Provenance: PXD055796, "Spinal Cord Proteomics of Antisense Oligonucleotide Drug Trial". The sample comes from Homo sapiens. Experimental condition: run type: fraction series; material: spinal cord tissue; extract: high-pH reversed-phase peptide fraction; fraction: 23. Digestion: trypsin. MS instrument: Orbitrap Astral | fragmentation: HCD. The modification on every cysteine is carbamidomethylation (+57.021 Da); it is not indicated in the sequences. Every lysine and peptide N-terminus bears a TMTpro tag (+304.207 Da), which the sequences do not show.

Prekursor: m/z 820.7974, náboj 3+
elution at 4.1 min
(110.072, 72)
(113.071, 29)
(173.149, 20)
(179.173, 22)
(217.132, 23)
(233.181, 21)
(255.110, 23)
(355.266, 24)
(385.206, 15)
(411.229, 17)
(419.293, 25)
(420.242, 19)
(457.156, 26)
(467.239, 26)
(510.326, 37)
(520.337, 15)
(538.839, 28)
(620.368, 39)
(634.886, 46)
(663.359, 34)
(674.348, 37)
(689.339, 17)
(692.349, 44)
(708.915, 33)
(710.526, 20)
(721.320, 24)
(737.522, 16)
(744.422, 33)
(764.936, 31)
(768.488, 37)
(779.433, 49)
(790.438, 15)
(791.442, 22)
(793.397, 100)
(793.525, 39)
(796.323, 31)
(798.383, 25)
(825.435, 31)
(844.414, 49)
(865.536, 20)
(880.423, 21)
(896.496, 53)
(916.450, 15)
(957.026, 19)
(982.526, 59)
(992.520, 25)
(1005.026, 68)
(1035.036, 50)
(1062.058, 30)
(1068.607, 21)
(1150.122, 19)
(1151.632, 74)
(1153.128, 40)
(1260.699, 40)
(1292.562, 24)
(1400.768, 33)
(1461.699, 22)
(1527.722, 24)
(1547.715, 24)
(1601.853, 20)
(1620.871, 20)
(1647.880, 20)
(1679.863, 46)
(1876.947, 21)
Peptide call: KGPQGYGFNLHSDK
Certainty: 0.90
Formula: C93[13C]21H177N23[15N]6O30
Calculated monoisotopic mass: 2459.3743 Da
Precursor mass error: -1.6 ppm
Bonds covered: 6 of 13
From protein: Na(+)/H(+) exchange regulatory cofactor NHE-RF2 (NHERF2, Q15599)
Observed mass: 2459.370 Da
Order taken from the database: G2-Q4, G7-N9, H11-K14
Peaks accounted for: 790.44 y4 | 737.52 b1 | 510.33 b4(2+) | 538.84 b5(2+) | 620.37 b6(2+) | 779.43 b9(2+) | 110.07 immonium H